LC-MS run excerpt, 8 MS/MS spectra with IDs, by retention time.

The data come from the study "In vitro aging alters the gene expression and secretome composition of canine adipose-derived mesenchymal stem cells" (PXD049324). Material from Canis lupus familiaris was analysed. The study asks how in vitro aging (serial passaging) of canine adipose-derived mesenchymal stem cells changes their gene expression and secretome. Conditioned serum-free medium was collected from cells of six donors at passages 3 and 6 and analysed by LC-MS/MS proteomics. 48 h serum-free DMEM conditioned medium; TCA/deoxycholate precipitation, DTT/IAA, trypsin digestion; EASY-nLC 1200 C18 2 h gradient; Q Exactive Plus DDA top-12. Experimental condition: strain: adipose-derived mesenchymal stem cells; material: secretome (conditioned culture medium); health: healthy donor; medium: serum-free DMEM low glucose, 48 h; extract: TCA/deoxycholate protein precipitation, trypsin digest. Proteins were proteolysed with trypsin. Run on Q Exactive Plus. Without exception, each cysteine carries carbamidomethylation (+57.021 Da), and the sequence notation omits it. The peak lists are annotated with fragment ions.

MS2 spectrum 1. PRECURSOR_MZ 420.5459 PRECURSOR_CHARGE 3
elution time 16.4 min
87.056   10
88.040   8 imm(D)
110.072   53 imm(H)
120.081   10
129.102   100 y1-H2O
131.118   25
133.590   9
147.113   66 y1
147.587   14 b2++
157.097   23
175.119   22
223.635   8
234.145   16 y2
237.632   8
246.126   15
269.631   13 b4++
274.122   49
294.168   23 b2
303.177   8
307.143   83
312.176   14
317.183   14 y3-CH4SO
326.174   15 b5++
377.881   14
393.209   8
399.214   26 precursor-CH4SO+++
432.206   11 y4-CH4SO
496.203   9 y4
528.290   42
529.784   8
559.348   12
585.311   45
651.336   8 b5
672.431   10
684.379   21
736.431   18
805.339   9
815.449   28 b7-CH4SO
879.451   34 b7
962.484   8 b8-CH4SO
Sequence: HRPM[Oxidation]LIDM[Oxidation]SK
Confidence: very strong
Other possibilities: none
Calculated mass: 1258.6162 Da
Bonds covered: 7 of 9
From protein: Plectin (PLEC, A0A8I3N0L9)
Protein's organism: Canis lupus
Probably mixed in: GVVGPQGAR/2 at m/z 420.74, with b2 157.10, y1 175.12, y3 303.18, y5 528.29, y6 585.31, y7 684.38

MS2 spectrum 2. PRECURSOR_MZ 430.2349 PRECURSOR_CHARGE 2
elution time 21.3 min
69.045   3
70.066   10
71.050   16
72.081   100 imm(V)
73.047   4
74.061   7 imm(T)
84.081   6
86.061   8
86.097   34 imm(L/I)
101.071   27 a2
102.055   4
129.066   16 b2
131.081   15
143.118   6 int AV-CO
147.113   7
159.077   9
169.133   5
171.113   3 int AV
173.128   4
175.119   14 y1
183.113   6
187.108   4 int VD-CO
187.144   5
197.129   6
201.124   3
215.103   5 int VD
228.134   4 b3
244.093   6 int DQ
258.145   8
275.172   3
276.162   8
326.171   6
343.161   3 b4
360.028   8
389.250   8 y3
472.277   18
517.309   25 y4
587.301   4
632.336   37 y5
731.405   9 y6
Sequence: GAVDQLTR
Confidence: very strong
Other possibilities: none
Calculated mass: 858.4559 Da
Bonds covered: 5 of 7
From protein: Plasminogen activator inhibitor 1 (SERPINE1, A0A8C0SB04)
Protein's organism: Canis lupus

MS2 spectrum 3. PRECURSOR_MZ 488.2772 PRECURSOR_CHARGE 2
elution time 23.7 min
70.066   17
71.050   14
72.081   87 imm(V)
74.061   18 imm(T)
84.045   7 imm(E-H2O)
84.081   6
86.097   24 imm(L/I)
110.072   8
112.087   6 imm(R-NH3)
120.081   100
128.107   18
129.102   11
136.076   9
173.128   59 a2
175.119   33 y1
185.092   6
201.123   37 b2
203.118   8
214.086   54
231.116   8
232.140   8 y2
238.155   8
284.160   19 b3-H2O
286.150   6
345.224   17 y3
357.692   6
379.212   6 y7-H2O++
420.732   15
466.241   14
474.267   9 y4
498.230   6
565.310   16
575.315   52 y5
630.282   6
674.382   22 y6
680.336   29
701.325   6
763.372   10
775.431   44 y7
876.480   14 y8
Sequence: VTTVTEIGR
Confidence: very strong
Other possibilities: none
Calculated mass: 974.5397 Da
Bonds covered: 8 of 8
From protein: Coatomer subunit alpha (COPA, A0A8C0NMP0)
Protein's organism: Canis lupus

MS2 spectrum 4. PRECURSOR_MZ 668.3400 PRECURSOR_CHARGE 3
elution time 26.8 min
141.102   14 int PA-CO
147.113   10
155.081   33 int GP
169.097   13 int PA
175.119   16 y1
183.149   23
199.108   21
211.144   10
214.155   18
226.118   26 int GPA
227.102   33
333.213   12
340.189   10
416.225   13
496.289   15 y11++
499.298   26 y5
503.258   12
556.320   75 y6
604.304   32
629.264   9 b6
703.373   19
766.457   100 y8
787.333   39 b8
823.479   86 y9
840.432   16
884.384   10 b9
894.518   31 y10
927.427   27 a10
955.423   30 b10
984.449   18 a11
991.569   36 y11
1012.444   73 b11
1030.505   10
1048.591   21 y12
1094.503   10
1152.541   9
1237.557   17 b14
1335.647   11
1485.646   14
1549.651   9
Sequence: NGDRGETGPAGPAGPIGPVGAR
Confidence: very strong
Other possibilities: none
Calculated mass: 2001.9980 Da
Bonds covered: 11 of 21
Probably mixed in: IPEIDSSDM[Oxidation]SAHVTSPSGR/3 at m/z 667.98, with b2 211.14, b3 340.19, y4 416.23, y5 503.26, y6 604.30, y7 703.37, y8 840.43, y15 1549.65

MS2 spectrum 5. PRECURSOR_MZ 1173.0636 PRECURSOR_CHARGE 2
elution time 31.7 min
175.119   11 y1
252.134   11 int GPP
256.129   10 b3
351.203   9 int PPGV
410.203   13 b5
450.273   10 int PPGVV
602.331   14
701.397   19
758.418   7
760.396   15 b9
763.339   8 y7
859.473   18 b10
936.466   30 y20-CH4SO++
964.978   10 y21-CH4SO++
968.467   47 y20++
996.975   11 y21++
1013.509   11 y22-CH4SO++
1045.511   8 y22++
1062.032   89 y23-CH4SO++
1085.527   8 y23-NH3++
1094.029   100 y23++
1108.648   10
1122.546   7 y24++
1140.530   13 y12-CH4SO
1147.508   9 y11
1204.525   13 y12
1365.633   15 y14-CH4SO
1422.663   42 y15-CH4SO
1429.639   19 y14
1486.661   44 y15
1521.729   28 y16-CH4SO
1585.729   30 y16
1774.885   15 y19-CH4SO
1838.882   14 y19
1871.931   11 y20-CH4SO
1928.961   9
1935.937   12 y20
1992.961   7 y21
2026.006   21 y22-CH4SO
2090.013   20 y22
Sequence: TGPPGPPGVVGPQGPTGETGPM[Oxidation]GER
Confidence: very strong
Other possibilities: none
Calculated mass: 2344.1118 Da
Bonds covered: 13 of 24

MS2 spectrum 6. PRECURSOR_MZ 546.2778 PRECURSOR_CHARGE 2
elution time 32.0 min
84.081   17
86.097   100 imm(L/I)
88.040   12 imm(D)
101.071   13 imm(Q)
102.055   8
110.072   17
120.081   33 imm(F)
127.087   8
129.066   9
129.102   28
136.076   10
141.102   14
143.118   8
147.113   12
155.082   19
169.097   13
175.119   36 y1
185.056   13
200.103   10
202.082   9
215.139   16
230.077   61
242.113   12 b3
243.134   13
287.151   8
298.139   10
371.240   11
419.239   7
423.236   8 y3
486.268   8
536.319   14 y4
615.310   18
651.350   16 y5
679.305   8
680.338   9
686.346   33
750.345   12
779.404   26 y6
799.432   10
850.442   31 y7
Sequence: SGPAQDLTFR
Confidence: very strong
Other possibilities: none
Calculated mass: 1090.5407 Da
Bonds covered: 6 of 9

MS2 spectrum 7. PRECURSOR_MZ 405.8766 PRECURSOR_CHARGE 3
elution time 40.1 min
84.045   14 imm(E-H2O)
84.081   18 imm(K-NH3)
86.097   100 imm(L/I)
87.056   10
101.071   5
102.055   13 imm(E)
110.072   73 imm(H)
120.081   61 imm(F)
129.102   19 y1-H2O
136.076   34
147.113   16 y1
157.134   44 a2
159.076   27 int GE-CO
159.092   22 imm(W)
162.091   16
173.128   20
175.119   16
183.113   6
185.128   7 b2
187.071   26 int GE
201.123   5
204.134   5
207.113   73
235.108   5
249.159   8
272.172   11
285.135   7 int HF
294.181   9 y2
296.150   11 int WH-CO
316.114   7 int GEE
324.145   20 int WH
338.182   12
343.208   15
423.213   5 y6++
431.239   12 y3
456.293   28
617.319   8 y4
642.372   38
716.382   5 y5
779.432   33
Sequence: ALGEEVWHFK
Confidence: very strong
Other possibilities: none
Calculated mass: 1214.6084 Da
Bonds covered: 7 of 9

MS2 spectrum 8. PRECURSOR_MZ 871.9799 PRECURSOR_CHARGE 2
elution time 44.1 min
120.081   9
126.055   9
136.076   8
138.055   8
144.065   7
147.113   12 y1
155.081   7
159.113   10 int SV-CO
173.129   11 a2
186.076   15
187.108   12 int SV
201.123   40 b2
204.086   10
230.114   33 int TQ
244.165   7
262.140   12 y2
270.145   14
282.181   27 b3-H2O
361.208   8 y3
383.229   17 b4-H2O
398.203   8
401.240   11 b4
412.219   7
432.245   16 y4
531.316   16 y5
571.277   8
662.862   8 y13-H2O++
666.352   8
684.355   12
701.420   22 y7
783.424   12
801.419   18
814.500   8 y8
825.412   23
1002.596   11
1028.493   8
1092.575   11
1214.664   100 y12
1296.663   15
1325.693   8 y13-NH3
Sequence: ISVTQPDSTIGIVAVDK
Confidence: very strong
Other possibilities: none
Calculated mass: 1741.9462 Da
Bonds covered: 10 of 16
From protein: CD109 antigen (CD109, A0A5F4D8V4)
Protein's organism: Canis lupus